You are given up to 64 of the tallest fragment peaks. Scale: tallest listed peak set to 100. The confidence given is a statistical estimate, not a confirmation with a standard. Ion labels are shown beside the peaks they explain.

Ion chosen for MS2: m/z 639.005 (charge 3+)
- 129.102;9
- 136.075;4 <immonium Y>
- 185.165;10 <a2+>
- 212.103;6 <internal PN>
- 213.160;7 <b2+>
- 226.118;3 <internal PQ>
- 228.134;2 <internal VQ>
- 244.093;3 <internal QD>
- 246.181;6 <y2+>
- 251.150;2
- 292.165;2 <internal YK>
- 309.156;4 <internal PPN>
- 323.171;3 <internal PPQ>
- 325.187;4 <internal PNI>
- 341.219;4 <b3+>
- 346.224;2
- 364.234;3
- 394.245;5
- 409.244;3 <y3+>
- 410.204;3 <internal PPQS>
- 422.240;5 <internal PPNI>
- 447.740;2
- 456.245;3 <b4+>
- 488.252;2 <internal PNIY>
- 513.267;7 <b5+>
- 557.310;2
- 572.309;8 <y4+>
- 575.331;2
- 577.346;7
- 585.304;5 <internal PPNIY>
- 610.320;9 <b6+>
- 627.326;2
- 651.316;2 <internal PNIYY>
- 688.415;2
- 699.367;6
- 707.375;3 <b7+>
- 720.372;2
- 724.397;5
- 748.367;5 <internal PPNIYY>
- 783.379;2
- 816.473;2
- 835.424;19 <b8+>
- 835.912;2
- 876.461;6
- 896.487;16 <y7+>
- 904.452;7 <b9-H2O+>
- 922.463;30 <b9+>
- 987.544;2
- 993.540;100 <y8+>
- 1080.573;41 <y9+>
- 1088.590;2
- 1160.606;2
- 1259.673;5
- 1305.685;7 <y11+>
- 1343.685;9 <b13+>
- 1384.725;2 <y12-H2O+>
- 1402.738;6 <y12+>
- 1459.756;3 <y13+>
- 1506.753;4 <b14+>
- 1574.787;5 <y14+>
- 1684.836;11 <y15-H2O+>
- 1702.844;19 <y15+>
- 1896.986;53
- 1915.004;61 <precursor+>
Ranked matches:
1) IVQDGPPQSPPNIYYKV - high
Mods: none; Molecular formula: C89H135N21O26; Theoretical neutral mass: 1913.9887 Da; Matched intensity: 78%; Cleavages seen: 12 of 16; Protein: Ephrin-B3 (EFNB3, Q15768); Location: 324-340; Protein's organism: Homo sapiens; Residues whose order the peaks leave open: I1-V2, P11-I13, K16-V17

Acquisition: The sample under study is from Homo sapiens. Experimental condition: run type: fraction series; strain: SK-N-MC expressing HLA-A*02:01; material: cells; health: Ewing sarcoma; treatment: untreated; extract: HLA class I peptides (bb7.2 immunoprecipitation); fraction: 10. No protease step here; the peptides were measured undigested. Mass spectrometer: Orbitrap Fusion.